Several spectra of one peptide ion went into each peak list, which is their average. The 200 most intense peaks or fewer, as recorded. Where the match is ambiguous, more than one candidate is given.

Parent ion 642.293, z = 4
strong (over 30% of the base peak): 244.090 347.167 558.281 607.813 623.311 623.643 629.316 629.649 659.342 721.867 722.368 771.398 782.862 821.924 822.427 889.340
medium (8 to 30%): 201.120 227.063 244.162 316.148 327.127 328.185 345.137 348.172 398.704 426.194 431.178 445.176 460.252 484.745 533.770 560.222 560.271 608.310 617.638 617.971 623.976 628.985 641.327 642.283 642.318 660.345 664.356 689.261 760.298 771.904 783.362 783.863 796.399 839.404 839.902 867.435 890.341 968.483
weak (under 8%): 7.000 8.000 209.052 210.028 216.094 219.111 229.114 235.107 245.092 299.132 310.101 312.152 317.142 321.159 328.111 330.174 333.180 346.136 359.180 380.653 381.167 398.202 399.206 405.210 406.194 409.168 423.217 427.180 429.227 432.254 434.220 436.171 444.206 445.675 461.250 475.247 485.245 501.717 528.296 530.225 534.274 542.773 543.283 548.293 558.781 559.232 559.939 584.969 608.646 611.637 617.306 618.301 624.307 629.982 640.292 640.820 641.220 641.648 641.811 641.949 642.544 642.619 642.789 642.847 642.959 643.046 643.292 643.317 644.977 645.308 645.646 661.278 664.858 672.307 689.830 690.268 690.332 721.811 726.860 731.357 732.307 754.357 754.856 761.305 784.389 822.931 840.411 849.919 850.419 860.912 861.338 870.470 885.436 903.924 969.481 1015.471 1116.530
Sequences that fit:
- RC[Carbamidomethyl]GGEEAEIGEYTVDHAGEYVPK - 98%
Formula: C109H164N30O40S | Calculated mass: 2565.1442 Da | Matched intensity: 25% | Cleavages seen: 10 of 22 | Order not fixed by the main ion series: R1-G4, Y12-V14, D15-V21, P22-K23
Annotation:
| m/z | ion |
|---|---|
| 216.094 | b4^2 |
| 244.090 | internal-GGE |
| 244.162 | y2 |
| 245.092 | internal-GGE iso1 |
| 316.148 | internal-TVD |
| 345.137 | b6^2 |
| 380.653 | b7^2 |
| 431.178 | b4 |
| 436.171 | b8-18^2 |
| 445.176 | b8^2 |
| 445.675 | b8^2 iso1 |
| 501.717 | b9^2 |
| 530.225 | b10^2 |
| 559.939 | y15^3 |
| 560.222 | b5 |
| 642.283 | precursor^4 |
| 642.544 | precursor^4 iso1 |
| 642.789 | precursor^4 iso2 |
| 643.046 | precursor^4 iso3 |
| 689.261 | b6 |
| 689.830 | y12^2 |
| 690.268 | b6 iso1 |
| 690.332 | y12^2 iso1 |
| 732.307 | a7 |
| 754.357 | y13^2 |
| 754.856 | y13^2 iso1 |
| 760.298 | b7 |
| 761.305 | b7 iso1 |
| 782.862 | y14^2 |
| 783.362 | y14^2 iso1 |
| 783.863 | y14^2 iso2 |
| 839.404 | y15^2 |
| 839.902 | y15^2 iso1 |
| 840.411 | y15^2 iso2 |
| 861.338 | a8 |
| 889.340 | b8 |
| 890.341 | b8 iso1 |
| 903.924 | y16^2 |
| 1015.471 | y9 |

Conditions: Biological source: Zea mays. Ions fragmented via CID.